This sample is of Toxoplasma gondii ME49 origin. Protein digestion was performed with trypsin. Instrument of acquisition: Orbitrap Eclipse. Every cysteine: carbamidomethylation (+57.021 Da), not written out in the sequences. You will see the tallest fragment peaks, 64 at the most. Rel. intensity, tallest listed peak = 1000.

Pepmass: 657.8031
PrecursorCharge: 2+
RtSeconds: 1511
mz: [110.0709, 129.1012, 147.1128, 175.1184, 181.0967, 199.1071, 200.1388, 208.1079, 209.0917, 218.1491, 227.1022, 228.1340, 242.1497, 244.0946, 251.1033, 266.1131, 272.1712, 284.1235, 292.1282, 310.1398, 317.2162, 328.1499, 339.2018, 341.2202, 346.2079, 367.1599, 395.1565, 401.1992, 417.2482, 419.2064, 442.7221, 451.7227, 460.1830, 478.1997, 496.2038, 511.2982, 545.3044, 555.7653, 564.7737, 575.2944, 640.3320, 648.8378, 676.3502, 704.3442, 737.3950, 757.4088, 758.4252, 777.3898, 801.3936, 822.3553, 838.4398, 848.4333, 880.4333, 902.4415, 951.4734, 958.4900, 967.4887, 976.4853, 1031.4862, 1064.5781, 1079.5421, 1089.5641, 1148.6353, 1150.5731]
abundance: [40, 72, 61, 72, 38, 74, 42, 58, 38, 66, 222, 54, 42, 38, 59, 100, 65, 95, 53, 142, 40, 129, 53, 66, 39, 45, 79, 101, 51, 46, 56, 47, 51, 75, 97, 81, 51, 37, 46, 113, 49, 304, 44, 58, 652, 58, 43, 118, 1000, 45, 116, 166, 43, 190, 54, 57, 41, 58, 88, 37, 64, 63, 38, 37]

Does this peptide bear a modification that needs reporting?
Yes, the peptide bears oxidation on M10.

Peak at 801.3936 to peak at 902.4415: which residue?
The residue mass of threonine (T) is 101.0477, which matches the gap of 101.0479.

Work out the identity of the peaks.
175.1184 (y1 +R), 272.1712 (y2 +P), 419.2064 (y3 +M[Oxidation]), 575.2944 (y5 +GV), 704.3442 (y6 +E), 801.3936 (y7 +P), 401.1992 (y7²⁺), 902.4415 (y8 +T), 451.7227 (y8²⁺), 1031.4862 (y9 +E), 564.7737 (y10²⁺ +P), 284.1235 (b3 +EGP), 511.2982 (y5-CH4SO), 737.3950 (y7-CH4SO), 838.4398 (y8-CH4SO), 442.7221 (y8-H2O²⁺), 967.4887 (y9-CH4SO), 555.7653 (y10-H2O²⁺), 266.1131 (b3-H2O), 395.1565 (b4-H2O), 496.2038 (b5-H2O), 310.1398 (internal-PET-H2O), 328.1499 (internal-PET)

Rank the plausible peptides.
EGPETPEGVM[Oxidation]PR
Confidence: high, 99%

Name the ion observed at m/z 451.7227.
Peak at m/z 451.7227, assigned y8²⁺: the last 8 residues (TPEGVMPR), charge 2+.

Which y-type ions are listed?
y1, y2, y3, y5, y6, y7, y8, y9 and y10.

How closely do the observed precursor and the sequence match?
That is an error of -0.4 ppm, since the calculated m/z is 657.8034.

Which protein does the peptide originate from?
Helicase associated domain (Ha2) protein (TGME49_318440, A0A125YMN8), residues 331 to 342.